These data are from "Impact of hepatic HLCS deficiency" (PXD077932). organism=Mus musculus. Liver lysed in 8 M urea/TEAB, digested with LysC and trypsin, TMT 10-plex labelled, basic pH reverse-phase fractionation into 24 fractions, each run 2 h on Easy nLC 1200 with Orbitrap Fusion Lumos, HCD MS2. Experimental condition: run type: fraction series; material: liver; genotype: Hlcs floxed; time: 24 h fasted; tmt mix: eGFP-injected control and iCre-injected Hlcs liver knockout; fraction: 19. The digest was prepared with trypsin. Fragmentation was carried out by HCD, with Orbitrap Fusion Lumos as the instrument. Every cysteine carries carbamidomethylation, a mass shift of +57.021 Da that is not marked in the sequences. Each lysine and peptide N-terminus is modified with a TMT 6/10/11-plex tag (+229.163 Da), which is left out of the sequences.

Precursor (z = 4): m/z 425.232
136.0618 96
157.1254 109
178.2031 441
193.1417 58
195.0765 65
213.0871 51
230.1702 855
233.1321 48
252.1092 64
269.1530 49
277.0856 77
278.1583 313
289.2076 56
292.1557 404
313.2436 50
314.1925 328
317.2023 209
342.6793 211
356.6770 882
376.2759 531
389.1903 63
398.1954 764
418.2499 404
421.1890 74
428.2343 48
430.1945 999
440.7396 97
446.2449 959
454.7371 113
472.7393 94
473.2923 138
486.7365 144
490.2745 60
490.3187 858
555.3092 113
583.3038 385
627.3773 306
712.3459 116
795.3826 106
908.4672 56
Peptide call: SEHEM(+15.99)LVHNK
P(correct): 0.99
Modifications: oxidation on M5 | Matched intensity: 75% | Bond coverage: 9 of 9 | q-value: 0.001 | Protein match: E3 ubiquitin-protein ligase DTX3L (Dtx3l, Q3UIR3) | Observed mass: 1696.899 Da | Residues whose order the peaks leave open: none
What each peak is: 430.1945 b5++ | 446.2449 b2 | 356.6770 b4++ | 490.3187 y2 | 230.1702 whole tag | 376.2759 y1 | 418.2499 a2 | 292.1557 b3++ | 583.3038 b3 | 314.1925 y3++ | 627.3773 y3 | 317.2023 b1 | 486.7365 b6++ | 473.2923 y2-NH3 | 712.3459 b4 | 555.3092 a3 | 795.3826 b5-CH4SO | 277.0856 internal-EM(+15.99) | 421.1890 b5-H2O++ | 252.1092 internal-HN | 908.4672 b6-CH4SO | 289.2076 a1 | 428.2343 b2-H2O